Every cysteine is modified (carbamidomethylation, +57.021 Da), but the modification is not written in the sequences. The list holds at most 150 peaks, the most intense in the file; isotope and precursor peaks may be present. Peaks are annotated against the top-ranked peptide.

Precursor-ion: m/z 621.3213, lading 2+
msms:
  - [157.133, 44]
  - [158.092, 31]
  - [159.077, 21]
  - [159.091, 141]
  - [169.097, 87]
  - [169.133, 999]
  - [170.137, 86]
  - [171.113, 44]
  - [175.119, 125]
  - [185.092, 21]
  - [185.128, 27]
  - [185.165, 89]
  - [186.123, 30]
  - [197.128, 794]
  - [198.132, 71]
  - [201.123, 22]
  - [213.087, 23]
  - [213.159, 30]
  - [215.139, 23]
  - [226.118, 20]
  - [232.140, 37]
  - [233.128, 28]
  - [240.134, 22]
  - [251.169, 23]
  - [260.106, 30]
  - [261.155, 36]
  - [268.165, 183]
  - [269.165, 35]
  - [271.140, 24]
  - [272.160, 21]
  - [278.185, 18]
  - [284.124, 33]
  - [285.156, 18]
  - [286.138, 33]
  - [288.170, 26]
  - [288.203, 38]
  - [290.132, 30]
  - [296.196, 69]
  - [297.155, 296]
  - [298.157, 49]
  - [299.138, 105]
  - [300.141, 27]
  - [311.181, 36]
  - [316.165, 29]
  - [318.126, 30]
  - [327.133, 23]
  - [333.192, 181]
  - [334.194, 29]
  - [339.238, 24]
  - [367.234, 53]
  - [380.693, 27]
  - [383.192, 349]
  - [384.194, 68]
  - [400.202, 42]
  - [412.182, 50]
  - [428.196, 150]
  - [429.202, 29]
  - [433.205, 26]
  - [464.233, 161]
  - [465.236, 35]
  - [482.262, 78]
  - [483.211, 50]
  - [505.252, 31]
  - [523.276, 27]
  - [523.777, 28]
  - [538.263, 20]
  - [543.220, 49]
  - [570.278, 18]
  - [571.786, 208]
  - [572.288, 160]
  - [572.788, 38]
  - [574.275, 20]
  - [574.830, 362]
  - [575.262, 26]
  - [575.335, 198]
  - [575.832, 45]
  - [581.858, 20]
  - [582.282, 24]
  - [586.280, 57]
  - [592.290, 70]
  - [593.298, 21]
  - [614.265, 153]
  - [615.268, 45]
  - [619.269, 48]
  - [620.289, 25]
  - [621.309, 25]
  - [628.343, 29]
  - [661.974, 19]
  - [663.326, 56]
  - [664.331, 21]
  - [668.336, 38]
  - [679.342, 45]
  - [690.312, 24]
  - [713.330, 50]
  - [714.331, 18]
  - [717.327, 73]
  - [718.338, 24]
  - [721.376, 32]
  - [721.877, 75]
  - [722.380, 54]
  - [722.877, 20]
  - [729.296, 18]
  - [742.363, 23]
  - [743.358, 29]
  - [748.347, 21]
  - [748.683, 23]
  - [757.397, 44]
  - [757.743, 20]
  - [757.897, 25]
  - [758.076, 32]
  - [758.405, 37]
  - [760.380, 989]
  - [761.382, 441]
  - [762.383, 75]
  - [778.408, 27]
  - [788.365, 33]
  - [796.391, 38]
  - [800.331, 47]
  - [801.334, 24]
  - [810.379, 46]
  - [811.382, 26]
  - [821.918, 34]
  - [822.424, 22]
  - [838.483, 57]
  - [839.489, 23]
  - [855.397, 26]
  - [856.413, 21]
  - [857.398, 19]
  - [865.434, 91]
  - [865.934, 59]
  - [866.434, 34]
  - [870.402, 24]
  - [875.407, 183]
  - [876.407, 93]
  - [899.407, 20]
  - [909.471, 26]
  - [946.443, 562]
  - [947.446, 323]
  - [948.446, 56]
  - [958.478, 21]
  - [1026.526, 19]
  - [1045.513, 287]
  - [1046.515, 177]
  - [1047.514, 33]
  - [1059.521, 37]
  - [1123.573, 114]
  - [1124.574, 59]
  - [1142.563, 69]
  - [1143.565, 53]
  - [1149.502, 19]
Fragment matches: 333.192: y2 +WK | 464.233: y3 +M | 592.290: y4 +Q | 663.326: y5 +A | 760.380: y6 +P | 380.693: y6++ | 875.407: y7 +D | 946.443: y8 +A | 1045.513: y9 +V | 1142.563: y10 +P | 571.786: y10++ | 197.128: b2 +VP | 296.196: b3 +V | 367.234: b4 +A | 482.262: b5 +D | 778.408: b8 +PAQ | 316.165: y2-NH3 | 575.262: y4-NH3 | 743.358: y6-NH3 | 857.398: y7-H2O | 278.185: b3-H2O | 169.133: a2 | 339.238: a4 | 169.097: int PA | 171.113: int VA | 185.092: int DP-CO | 213.087: int DP | 260.106: int QM | 268.165: int PVA | 284.124: int ADP | 286.138: int VAD | 290.132: int MW-CO | 297.155: int PAQ | 318.126: int MW | 383.192: int PVAD | 412.182: int DPAQ | 428.196: int PAQM | 159.091: Imm-W | 170.137: a2 M+1 | 198.132: b2 M+1 | 298.157: int PAQ M+1 | 334.194: y2 M+1 | 384.194: int PVAD M+1 | 429.202: int PAQM M+1 | 465.236: y3 M+1 | 572.288: y10++ M+1 | 572.788: y10++ M+2 | 593.298: y4 M+1 | 664.331: y5 M+1 | 761.382: y6 M+1 | 762.383: y6 M+2 | 876.407: y7 M+1 | 947.446: y8 M+1 | 948.446: y8 M+2 | 1046.515: y9 M+1 | 1047.514: y9 M+2 | 1143.565: y10 M+1
Match: VPVADPAQMWK
Conf.: confident, 99%
Intensity explained: 68%; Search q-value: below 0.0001; From protein: Uncharacterized protein (SPO2723, Q5LPX3); Location: 361-371; Protein's organism: Ruegeria pomeroyi

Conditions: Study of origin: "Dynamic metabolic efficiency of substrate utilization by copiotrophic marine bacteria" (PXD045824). The study's record names Alteromonas macleodii and Ruegeria pomeroyi DSS-3. Experimental condition: strain: DSS-3; material: cells; medium: glucose + acetate. Cleavage enzyme: trypsin. Spectrometer: Orbitrap Fusion.